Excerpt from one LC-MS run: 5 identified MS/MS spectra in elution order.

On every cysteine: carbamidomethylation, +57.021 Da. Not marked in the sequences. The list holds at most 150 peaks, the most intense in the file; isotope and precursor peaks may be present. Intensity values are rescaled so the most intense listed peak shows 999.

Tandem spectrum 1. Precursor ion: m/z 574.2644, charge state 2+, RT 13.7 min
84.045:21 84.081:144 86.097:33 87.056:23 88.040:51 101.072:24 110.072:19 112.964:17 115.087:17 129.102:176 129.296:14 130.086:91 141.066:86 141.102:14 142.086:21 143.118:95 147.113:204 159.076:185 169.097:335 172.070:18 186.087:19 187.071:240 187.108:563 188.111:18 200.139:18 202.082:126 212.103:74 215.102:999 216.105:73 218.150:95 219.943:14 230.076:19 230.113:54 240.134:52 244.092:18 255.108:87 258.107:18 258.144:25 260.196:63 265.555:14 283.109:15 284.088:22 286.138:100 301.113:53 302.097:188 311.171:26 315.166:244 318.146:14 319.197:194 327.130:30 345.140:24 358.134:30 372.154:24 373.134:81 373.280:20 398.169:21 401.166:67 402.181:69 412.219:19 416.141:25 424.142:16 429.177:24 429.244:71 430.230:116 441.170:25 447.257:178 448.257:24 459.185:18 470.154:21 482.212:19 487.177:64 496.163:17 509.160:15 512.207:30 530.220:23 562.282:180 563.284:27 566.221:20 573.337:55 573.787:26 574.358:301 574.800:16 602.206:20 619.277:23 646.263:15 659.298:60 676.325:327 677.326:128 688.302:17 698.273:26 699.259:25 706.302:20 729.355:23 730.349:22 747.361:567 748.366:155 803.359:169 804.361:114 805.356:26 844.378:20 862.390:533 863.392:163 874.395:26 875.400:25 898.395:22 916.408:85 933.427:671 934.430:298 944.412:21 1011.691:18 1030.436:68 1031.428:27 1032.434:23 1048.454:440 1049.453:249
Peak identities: 147.113: y1 +K; 218.150: y2 +A; 319.197: y3 +T; 447.257: y4 +Q; 562.282: y5 +D; 676.325: y6 +N; 747.361: y7 +A; 862.390: y8 +D; 933.427: y9 +A; 1048.454: y10 +D; 215.102: b2 +VD; 286.138: b3 +A; 401.166: b4 +D; 129.102: y1-H2O; 130.086: y1-NH3; 200.139: y2-H2O; 429.244: y4-H2O; 430.230: y4-NH3; 659.298: y6-NH3; 729.355: y7-H2O; 844.378: y8-H2O; 916.408: y9-NH3; 1030.436: y10-H2O; 187.108: a2; 258.144: a3; 159.076: int(DA-CO); 186.087: int(AN); 187.071: int(DA); 202.082: int(ND-CO); 212.103: int(QT-H2O); 230.076: int(ND); 230.113: int(QT); 244.092: int(DQ); 258.107: int(ADA); 301.113: int(DAN); 302.097: int(DAD); 327.130: int(DQT-H2O); 345.140: int(DQT); 358.134: int(NDQ); 372.154: int(ADAN); 373.134: int(DADA); 416.141: int(DAND); 459.185: int(NDQT); 84.045: imm Q-NH3; 84.081: imm K-NH3; 87.056: imm N; 88.040: imm D; 101.072: imm Q; 188.111: a2 isotope; 216.105: b2 isotope; 448.257: y4 isotope; 563.284: y5 isotope; 677.326: y6 isotope; 748.366: y7 isotope; 863.392: y8 isotope; 934.430: y9 isotope; 1049.453: y10 isotope
Putative IDs:
1. VDADANDQTAK | 0.99
PTMs: none
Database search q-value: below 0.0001
Measured neutral mass: 1146.514 Da

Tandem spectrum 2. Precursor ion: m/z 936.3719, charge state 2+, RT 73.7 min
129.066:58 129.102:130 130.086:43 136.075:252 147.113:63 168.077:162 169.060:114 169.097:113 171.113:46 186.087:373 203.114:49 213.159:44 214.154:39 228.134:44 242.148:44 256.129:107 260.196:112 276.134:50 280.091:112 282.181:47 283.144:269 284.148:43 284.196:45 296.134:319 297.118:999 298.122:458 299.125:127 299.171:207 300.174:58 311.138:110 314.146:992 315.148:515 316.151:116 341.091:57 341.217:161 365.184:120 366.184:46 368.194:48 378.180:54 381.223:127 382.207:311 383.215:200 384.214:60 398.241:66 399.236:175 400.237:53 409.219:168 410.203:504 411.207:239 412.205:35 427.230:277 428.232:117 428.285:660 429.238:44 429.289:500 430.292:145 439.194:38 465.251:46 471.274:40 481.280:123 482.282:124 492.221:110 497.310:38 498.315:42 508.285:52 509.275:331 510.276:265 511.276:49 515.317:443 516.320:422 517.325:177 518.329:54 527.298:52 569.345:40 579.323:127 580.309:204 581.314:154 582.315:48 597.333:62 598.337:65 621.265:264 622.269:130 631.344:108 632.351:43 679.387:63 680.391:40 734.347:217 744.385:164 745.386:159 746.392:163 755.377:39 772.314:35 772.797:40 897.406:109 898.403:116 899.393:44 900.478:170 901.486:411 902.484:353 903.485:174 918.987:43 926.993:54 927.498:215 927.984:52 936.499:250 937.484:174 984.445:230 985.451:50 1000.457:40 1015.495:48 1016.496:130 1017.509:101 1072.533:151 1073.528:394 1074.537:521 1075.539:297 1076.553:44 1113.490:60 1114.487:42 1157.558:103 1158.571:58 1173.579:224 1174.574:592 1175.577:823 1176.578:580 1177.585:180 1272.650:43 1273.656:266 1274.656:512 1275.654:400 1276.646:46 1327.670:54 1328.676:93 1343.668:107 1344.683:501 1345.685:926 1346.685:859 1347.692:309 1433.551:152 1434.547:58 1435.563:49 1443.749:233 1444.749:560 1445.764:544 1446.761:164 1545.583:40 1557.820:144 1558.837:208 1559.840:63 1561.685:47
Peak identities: 147.113: y1 +K; 378.180: y3 +CA; 492.221: y4 +N; 621.265: y5 +E; 734.347: y6 +I; 897.406: y7 +Y; 984.445: y8 +S; 1113.490: y9 +E; 1433.551: y11 +CC; 311.138: b2 +YF; 439.194: b3 +Q; 129.102: y1-H2O; 130.086: y1-NH3; 772.797: y12-NH3^2; 283.144: a2; 136.075: imm Y; 284.148: a2 isotope; 622.269: y5 isotope; 898.403: y7 isotope; 985.451: y8 isotope; 1114.487: y9 isotope; 1434.547: y11 isotope
Putative IDs:
1. YFQCCESYIENCAK | 0.90
PTMs: only the fixed ones
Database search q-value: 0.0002
Measured neutral mass: 1870.729 Da
Further peaks fit a co-eluting peptide: QGQIVAVTGDGVNDSPALK/2 at m/z 934.99, with 186.087: b2; 260.196: y2; 314.146: b3; 427.230: b4; 428.285: y4; 515.317: y5; 597.333: b6; 744.385: y7; 900.478: y9; 1173.579: y12

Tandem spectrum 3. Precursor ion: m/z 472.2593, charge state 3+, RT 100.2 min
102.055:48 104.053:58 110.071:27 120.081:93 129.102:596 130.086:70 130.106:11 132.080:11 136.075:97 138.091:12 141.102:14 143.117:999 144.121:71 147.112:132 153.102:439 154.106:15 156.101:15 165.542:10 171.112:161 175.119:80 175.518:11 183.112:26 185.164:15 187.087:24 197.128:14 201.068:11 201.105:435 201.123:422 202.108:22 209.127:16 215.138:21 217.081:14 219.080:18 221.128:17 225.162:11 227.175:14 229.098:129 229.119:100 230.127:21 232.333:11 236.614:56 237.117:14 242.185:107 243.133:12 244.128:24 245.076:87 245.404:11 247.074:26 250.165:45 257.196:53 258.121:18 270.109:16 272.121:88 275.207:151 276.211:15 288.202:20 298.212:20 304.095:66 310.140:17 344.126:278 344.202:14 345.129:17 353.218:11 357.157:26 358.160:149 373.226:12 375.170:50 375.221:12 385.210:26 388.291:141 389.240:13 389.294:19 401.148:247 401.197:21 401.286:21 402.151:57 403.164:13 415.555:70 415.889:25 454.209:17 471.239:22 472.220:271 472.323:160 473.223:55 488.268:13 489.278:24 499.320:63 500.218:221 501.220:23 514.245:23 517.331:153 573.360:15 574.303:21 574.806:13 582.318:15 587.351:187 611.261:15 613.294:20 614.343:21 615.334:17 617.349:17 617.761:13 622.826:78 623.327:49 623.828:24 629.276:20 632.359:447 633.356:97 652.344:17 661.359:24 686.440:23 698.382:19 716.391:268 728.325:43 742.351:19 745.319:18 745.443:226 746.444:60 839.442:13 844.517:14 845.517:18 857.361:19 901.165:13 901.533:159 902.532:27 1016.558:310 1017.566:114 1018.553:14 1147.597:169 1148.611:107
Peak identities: 147.112: y1 +K; 275.207: y2 +K; 388.291: y3 +L; 517.331: y4 +E; 632.359: y5 +D; 745.443: y6 +I; 373.226: y6^2; 844.517: y7 +V; 901.533: y8 +G; 1016.558: y9 +D; 1147.597: y10 +M; 574.303: y10^2; 622.826: y11^2 +P; 415.555: y11^3; 171.112: b2 +GL; 129.102: y1-H2O; 130.086: y1-NH3; 257.196: y2-H2O; 499.320: y4-H2O; 250.165: y4-H2O^2; 614.343: y5-H2O; 615.334: y5-NH3; 153.102: b2-H2O; 143.117: a2; 201.105: int(PM-CO); 201.123: int(ID-CO); 215.138: int(EL-CO); 217.081: int(DE-CO); 219.080: int(MD-CO); 229.098: int(PM); 229.119: int(ID); 242.185: int(LK); 243.133: int(EL); 245.076: int(DE); 247.074: int(MD); 272.121: int(DGV); 304.095: int(MDG); 344.126: int(PMD); 358.160: int(IDE); 385.210: int(DGVI); 401.148: int(PMDG); 403.164: int(MDGV); 500.218: int(PMDGV); 102.055: imm E; 104.053: imm M; 130.106: y1-H2O isotope; 144.121: a2 isotope; 154.106: b2-H2O isotope; 202.108: int(PM-CO) isotope; 276.211: y2 isotope; 345.129: int(PMD) isotope; 389.294: y3 isotope; 402.151: int(PMDG) isotope; 415.889: y11^3 isotope; 501.220: int(PMDGV) isotope; 574.806: y10^2 isotope; 623.327: y11^2 isotope; 623.828: y11^2 2nd isotope; 633.356: y5 isotope; 746.444: y6 isotope; 902.532: y8 isotope; 1017.566: y9 isotope
Putative IDs:
1. GLPMDGVIDELKK | 0.99
PTMs: none
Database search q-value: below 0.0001
Measured neutral mass: 1413.756 Da

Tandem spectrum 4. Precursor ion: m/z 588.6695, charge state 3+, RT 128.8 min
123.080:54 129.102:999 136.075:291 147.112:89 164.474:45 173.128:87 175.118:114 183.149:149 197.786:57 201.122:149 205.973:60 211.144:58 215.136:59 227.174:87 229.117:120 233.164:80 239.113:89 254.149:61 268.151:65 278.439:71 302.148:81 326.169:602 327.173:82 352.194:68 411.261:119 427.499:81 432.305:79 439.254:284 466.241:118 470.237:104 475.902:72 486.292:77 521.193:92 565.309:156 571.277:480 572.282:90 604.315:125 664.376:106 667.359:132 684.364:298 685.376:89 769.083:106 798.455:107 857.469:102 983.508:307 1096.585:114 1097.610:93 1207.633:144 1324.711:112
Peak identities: 147.112: y1 +K; 470.237: y4 +HEG; 571.277: y5 +T; 684.364: y6 +I; 983.508: y9 +DAL; 1096.585: y10 +L; 1324.711: y12 +DI; 129.102: y1-H2O; 326.169: int(PLD); 352.194: int(ITH); 439.254: int(PLDI); 667.359: int(PLDILD); 327.173: int(PLD) isotope; 572.282: y5 isotope
Putative IDs:
1. TKPLDILDALITHEGK | 0.90
PTMs: none
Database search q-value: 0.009
Measured neutral mass: 1762.987 Da

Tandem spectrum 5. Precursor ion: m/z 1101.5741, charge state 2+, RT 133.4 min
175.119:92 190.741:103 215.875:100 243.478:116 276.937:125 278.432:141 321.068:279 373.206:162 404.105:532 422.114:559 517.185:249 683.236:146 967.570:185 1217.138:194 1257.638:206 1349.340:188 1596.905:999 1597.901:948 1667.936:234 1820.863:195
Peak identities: 373.206: y3 +PEK; 967.570: y9; 1596.905: y15; 1667.936: y16 +A; 321.068: b2 +CC; 422.114: b3 +T; 404.105: b3-H2O; 517.185: b4-H2O; 1597.901: y15 isotope
Putative IDs:
1. CCTIAPGLFNTPLLASLPEK | 0.90
PTMs: only the fixed ones
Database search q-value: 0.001
Measured neutral mass: 2201.134 Da

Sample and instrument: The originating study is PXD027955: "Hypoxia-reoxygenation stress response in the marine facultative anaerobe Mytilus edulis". Organism of origin: Mytilus edulis. Experimental condition: material: digestive gland mitochondria; extract: phosphoprotein enrichment; treatment: hypoxia-reoxygenation (10 min anoxia, 15 min reoxygenation). The protease here was trypsin. Instrument for these spectra: Q Exactive.